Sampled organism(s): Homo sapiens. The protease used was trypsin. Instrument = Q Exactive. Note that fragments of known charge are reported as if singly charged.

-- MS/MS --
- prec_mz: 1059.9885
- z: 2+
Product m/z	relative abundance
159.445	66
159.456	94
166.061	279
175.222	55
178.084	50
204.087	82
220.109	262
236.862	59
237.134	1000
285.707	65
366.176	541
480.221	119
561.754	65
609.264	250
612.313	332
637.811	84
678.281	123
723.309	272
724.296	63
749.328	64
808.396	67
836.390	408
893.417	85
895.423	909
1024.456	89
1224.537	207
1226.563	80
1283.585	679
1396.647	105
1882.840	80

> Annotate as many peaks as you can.
237.134 b2; 366.176 b3; 480.221 b4; 609.264 b5; 612.313 y5; 678.281 int(PGEHQE); 723.309 b6; 808.396 a7; 836.390 b7; 893.417 b8; 895.423 y8; 1024.456 y9; 1224.537 b11; 1226.563 y11; 1283.585 y12; 1396.647 y13; 1882.840 y17

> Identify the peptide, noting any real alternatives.
VHENENIGTTEPGEHQEAK [99%]

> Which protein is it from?
SPARC-like protein 1 (SPARCL1, Q14515), residues 390 to 408.